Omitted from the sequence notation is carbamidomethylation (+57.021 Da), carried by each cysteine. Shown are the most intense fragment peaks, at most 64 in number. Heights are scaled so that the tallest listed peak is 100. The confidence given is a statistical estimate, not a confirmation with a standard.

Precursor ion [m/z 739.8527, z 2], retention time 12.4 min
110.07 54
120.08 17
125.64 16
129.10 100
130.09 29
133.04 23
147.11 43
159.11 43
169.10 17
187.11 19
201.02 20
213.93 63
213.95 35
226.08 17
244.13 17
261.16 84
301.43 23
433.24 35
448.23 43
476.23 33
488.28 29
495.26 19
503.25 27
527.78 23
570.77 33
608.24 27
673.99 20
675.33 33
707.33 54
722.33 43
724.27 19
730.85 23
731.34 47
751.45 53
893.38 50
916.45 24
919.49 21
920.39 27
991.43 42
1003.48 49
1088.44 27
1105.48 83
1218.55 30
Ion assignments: H immonium at 110.07 | y1-H2O at 129.10 | y1-NH3 at 130.09 | y1 at 147.11 | b2 at 226.08 | y2-NH3 at 244.13 | y2 at 261.16 | b4 at 476.23 | y4 at 488.28 | y10(2+) at 570.77 | y12-H2O(2+) at 675.33 | precursor-H2O(2+) at 730.85 | precursor-NH3(2+) at 731.34 | y8 at 916.45 | b8 at 920.39 | b9 at 991.43 | y9 at 1003.48 | b10-NH3 at 1088.44 | b10 at 1105.48 | b11 at 1218.55
Potential peptides:
1. [-17.0265]-QNLHSNNEANINK | secure
Modified residues: cyclisation to pyroglutamate on the N-terminus
Chemical formula: C60H95N21O23
Calculated monoisotopic mass: 1477.6910 Da
Error: -0.1 ppm
Bonds covered: 9 of 12
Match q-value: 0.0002
Neutral mass: 1477.691 Da

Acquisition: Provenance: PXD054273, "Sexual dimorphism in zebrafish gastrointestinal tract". Organism: Danio rerio. Proteolysis was carried out with trypsin. Fragmentation by HCD; spectra measured on Q Exactive HF.